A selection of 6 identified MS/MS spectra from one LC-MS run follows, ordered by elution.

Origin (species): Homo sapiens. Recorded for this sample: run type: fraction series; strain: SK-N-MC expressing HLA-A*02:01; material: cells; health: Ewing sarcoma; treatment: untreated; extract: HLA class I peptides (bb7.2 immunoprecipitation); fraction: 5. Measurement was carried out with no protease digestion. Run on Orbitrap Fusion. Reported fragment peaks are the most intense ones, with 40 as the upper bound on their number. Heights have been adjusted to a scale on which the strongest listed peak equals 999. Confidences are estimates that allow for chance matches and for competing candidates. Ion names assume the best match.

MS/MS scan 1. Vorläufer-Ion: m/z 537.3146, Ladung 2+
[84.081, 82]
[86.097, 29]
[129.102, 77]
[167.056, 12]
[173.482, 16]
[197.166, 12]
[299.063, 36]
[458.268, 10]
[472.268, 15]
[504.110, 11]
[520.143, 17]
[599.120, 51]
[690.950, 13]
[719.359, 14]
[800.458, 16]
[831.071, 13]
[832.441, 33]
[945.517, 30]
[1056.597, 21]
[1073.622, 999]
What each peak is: 719.359 is y6, 832.441 is y7 +L, 945.517 is y8 +I, 1073.622 is parent, 84.081 is imm(K-NH3), 86.097 is imm(L/I)
Ranking:
#1 KILKDQDTL, good
PTMs: none
Precursor neutral mass: 1072.615 Da

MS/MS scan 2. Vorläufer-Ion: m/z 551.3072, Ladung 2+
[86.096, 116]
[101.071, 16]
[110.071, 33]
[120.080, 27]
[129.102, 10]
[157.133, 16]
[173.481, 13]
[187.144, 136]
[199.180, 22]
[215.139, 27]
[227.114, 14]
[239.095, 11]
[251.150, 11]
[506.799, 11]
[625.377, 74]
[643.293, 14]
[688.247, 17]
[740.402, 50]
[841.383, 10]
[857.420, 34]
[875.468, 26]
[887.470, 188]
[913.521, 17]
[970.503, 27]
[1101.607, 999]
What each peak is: 625.377 is y5, 740.402 is y6 +D, 887.470 is y7 +F, 215.139 is b2 +TL, 857.420 is b7, 970.503 is b8 +L, 187.144 is a2, 1101.607 is parent, 86.096 is imm(L/I), 110.071 is imm(H), 120.080 is imm(F)
Ranking:
#1 TLFDSRHLL, firm
PTMs: none
Species: Homo sapiens
Precursor neutral mass: 1100.600 Da

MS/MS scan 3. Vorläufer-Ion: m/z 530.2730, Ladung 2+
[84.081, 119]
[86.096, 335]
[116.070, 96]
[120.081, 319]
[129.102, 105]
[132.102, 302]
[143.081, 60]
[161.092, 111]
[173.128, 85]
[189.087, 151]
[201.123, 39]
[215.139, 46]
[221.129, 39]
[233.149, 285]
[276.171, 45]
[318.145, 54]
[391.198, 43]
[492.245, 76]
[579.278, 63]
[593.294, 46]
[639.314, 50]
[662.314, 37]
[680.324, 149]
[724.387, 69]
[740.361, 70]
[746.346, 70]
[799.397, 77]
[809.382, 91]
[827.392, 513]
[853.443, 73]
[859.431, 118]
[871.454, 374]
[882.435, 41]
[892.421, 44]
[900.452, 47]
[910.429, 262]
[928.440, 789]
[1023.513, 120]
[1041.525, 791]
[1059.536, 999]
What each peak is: 132.102 is y1 +L, 233.149 is y2 +T, 724.387 is y6, 871.454 is y7 +F, 189.087 is b2 +ST, 579.278 is b5 +FKD, 680.324 is b6 +T, 827.392 is b7 +F, 928.440 is b8 +T, 215.139 is y2-H2O, 853.443 is y7-H2O, 318.145 is b3-H2O, 662.314 is b6-H2O, 809.382 is b7-H2O, 910.429 is b8-H2O, 161.092 is a2, 799.397 is a7, 900.452 is a8, 1059.536 is parent, 276.171 is int(FK), 391.198 is int(FKD), 492.245 is int(TFKD), 84.081 is imm(K-NH3), 86.096 is imm(L/I), 120.081 is imm(F)
Ranking:
#1 STFKDTFTL, firm
PTMs: none
Species: Homo sapiens
Precursor neutral mass: 1058.531 Da

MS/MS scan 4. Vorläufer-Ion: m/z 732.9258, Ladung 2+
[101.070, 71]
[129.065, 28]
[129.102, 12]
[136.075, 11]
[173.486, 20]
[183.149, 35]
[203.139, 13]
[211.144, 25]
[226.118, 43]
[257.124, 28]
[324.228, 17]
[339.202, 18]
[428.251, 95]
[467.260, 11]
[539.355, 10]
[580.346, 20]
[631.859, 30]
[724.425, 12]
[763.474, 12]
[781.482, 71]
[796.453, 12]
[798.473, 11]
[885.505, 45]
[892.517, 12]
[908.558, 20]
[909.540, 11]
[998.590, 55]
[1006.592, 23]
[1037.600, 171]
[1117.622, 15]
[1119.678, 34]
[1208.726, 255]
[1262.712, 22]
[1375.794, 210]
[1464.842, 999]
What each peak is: 203.139 is y2 +IA, 428.251 is y4 +PQ, 798.473 is y7 +KLE, 885.505 is y8 +S, 998.590 is y9 +L, 1208.726 is y11 +PI, 129.065 is b2 +GA, 257.124 is b3 +Q, 467.260 is b5 +PI, 580.346 is b6 +L, 908.558 is b9 +SKL, 1037.600 is b10 +E, 1262.712 is b12 +PQ, 631.859 is b12²⁺, 1375.794 is b13 +I, 1117.622 is b11-NH3, 101.070 is a2, 1464.842 is parent, 183.149 is int(PI-CO), 211.144 is int(PI), 226.118 is int(QP), 324.228 is int(PIL), 339.202 is int(QPI), 539.355 is int(PILSK)
Ranking:
#1 GAQPILSKLEPQIA, firm
PTMs: none
Species: Homo sapiens
Precursor neutral mass: 1463.837 Da

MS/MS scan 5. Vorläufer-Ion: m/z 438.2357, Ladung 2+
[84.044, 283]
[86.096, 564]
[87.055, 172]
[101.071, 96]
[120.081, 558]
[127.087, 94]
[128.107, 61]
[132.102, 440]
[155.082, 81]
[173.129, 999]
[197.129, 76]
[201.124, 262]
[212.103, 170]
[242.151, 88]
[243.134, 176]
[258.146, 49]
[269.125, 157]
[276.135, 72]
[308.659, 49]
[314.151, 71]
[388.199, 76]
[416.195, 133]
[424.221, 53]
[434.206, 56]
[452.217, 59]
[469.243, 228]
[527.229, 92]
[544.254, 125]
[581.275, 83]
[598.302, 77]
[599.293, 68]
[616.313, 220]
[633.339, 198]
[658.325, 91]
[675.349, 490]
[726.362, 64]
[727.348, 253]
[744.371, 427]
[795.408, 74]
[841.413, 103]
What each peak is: 132.102 is y1 +L, 675.349 is y6, 201.124 is b2 +SI, 258.146 is b3 +G, 469.243 is b5 +PN, 616.313 is b6 +F, 744.371 is b7 +Q, 242.151 is y2-H2O, 243.134 is y2-NH3, 658.325 is y6-NH3, 452.217 is b5-NH3, 598.302 is b6-H2O, 726.362 is b7-H2O, 727.348 is b7-NH3, 173.129 is a2, 127.087 is int(GP-CO), 155.082 is int(GP), 212.103 is int(PN), 269.125 is int(GPN), 276.135 is int(FQ), 416.195 is int(GPNF), 84.044 is imm(Q-NH3), 86.096 is imm(L/I), 87.055 is imm(N), 101.071 is imm(Q), 120.081 is imm(F)
Ranking:
#1 SIGPNFQL, firm
PTMs: none
Species: Homo sapiens
Precursor neutral mass: 874.457 Da

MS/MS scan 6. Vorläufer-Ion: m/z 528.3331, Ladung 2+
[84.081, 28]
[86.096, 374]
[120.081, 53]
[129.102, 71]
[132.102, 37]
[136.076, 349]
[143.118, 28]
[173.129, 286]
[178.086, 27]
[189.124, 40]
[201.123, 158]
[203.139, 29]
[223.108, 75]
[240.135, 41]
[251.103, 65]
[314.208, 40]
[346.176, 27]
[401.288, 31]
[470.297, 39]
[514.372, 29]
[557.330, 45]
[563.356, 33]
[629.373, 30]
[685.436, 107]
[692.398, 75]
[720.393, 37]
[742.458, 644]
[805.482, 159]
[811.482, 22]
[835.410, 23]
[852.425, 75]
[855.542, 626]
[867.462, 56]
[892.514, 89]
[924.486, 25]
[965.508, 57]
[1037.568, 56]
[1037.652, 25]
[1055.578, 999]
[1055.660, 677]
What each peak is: 132.102 is y1 +L, 401.288 is y3 +RL, 514.372 is y4 +I, 685.436 is y6 +GN, 742.458 is y7 +G, 855.542 is y8 +L, 201.123 is b2 +SL, 314.208 is b3 +L, 811.482 is b8, 173.129 is a2, 1055.660 is parent, 86.096 is imm(L/I)
Ranking:
#1 SLLGGNIRLL, firm
PTMs: none
Species: Homo sapiens
Precursor neutral mass: 1054.652 Da
Probable co-eluting peptide: YSLEKVFGI, charge 2, m/z 528.29; its peaks: 189.124 is y2, 251.103 is b2, 563.356 is y5, 692.398 is y6, 720.393 is b6, 805.482 is y7, 867.462 is b7, 892.514 is y8, 924.486 is b8